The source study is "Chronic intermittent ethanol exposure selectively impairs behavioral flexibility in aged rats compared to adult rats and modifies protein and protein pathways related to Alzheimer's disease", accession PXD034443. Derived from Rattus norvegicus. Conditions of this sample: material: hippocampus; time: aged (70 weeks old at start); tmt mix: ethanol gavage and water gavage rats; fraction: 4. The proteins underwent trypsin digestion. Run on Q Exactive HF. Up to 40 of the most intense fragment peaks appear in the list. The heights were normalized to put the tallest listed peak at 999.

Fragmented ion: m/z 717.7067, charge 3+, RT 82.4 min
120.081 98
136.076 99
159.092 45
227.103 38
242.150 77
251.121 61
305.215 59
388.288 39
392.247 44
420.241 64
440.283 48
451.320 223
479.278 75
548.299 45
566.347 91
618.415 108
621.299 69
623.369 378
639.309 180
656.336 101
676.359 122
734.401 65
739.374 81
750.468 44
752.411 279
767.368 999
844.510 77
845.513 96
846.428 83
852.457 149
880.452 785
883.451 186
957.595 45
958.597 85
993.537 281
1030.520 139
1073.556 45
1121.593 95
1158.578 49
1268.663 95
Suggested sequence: [TMTpro]-SSC[Carbamidomethyl]QIIQFMEGDK[TMTpro] - secure, 99%
Modifications: a TMTpro tag on the N-terminus, carbamidomethylation on C3 and a TMTpro tag on K13; Order taken from the database: none
Peak annotations:
120.081 98 immonium F
136.076 99 none
159.092 45 none
227.103 38 none
242.150 77 internal QI
251.121 61 none
305.215 59 cleaved tag
388.288 39 none
392.247 44 b1
420.241 64 none
440.283 48 none
451.320 223 y1
479.278 75 b2
548.299 45 none
566.347 91 y2
618.415 108 none
621.299 69 b3-H2O
623.369 378 y3
639.309 180 b3
656.336 101 none
676.359 122 none
734.401 65 y4-H2O
739.374 81 a4
750.468 44 none
752.411 279 y4
767.368 999 b4
844.510 77 none
845.513 96 none
846.428 83 none
852.457 149 a5
880.452 785 b5
883.451 186 y5
957.595 45 none
958.597 85 none
993.537 281 b6
1030.520 139 y6
1073.556 45 none
1121.593 95 b7
1158.578 49 y7
1268.663 95 b8